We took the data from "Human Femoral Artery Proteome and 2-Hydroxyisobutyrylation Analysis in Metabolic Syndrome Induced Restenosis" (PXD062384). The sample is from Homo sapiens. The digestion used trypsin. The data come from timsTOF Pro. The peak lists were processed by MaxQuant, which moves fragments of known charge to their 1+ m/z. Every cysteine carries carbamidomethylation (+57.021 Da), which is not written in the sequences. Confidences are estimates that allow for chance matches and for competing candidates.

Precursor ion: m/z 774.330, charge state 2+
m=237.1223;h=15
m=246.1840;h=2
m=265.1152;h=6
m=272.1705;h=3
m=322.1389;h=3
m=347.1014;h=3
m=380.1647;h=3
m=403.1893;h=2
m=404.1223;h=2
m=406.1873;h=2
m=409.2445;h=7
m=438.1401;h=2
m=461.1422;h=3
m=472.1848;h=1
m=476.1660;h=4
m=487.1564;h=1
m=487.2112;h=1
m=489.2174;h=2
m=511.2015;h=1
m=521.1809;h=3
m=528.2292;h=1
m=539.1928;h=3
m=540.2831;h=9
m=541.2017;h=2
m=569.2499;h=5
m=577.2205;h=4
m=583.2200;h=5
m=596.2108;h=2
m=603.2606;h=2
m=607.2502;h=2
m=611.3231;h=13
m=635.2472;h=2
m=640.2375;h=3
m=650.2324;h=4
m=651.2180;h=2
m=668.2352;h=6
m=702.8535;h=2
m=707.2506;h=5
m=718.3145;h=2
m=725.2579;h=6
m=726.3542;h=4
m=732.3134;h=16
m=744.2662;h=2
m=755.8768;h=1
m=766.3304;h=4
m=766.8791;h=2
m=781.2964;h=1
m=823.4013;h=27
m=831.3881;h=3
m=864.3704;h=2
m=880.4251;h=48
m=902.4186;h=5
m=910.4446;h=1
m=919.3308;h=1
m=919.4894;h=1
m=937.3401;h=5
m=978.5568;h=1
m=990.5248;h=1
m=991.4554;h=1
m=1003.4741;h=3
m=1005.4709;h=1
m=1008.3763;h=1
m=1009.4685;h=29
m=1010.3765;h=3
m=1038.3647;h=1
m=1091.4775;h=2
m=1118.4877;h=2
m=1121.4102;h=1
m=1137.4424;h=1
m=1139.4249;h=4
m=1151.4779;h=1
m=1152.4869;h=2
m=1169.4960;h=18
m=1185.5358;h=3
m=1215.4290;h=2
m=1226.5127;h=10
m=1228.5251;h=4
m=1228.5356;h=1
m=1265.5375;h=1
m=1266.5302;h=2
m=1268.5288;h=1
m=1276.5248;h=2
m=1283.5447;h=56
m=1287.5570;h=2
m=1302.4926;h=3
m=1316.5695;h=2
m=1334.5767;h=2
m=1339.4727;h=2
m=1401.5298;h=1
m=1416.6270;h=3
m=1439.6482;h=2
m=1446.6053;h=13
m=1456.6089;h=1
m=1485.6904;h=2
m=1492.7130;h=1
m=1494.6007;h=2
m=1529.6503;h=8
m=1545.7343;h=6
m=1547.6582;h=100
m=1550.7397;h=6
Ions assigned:
* 246.1840 = y2
* 409.2445 = y3
* 540.2831 = y4
* 611.3231 = y5
* 726.3542 = y6
* 823.4013 = y7
* 880.4251 = y8
* 1009.4685 = y9
* 1169.4960 = y10
* 1226.5127 = y11
* 1283.5447 = y12
* 1446.6053 = y13
* 265.1152 = b2
* 322.1389 = b3
* 539.1928 = b5
* 668.2352 = b6
* 725.2579 = b7
* 937.3401 = b9
* 1008.3763 = b10
* 1139.4249 = b11
* 1302.4926 = b12
* 1401.5298 = b13
* 991.4554 = y9-H2O
* 1151.4779 = y10-H2O
* 1152.4869 = y10-NH3
* 1265.5375 = y12-H2O
* 1266.5302 = y12-NH3
* 521.1809 = b5-H2O
* 650.2324 = b6-H2O
* 707.2506 = b7-H2O
* 919.3308 = b9-H2O
* 1121.4102 = b11-H2O
* 237.1223 = a2
* 511.2015 = a5
* 640.2375 = a6
* 1547.6582 = precursor
* 347.1014 = int GCE
* 404.1223 = int GGCE
Peptide candidates:
* TYGGCEGPDAMYVK, 99%
Mods: only the fixed ones; Formula: C66H98N16O23S2; Calculated monoisotopic mass: 1546.6432 Da; Intensity explained: 72%; Bond coverage: 13 of 13; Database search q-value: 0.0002; From protein: Elongin-C (ELOC, Q15369); Position in protein: 7-20; Precursor neutral mass: 1546.645 Da; Residues whose order the peaks leave open: none